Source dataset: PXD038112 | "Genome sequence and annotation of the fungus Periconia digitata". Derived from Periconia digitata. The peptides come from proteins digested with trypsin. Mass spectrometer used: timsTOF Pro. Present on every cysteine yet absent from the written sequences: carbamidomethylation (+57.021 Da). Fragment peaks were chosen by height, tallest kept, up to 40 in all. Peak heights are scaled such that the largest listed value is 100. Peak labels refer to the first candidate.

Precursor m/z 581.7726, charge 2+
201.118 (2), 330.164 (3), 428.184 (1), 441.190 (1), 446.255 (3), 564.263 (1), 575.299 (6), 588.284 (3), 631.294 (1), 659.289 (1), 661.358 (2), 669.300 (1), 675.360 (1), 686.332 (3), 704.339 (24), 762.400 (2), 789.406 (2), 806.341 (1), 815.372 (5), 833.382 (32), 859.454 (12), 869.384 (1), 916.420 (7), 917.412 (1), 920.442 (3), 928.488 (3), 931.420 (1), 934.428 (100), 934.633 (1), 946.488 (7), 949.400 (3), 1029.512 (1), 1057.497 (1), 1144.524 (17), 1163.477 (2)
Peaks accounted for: b3 330.164 | b4-H2O 441.190 | y4 446.255 | y5 575.299 | y6-H2O 686.332 | y6 704.339 | y7-H2O 815.372 | y7 833.382 | b8-H2O 869.384 | y8-H2O 916.420 | y8 934.428
Best hit: DITEEEGLEK
Probability correct: 99%
Other contenders: -
Modified residues: none
Calculated monoisotopic mass: 1161.5401 Da
Error: -8.1 ppm
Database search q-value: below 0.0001
Protein match: HPt domain-containing protein (PDIGIT_LOCUS1043, A0A9W4U4J8)
Taxon: Periconia digitata
Residues whose order the peaks leave open: D1-I2, G7-K10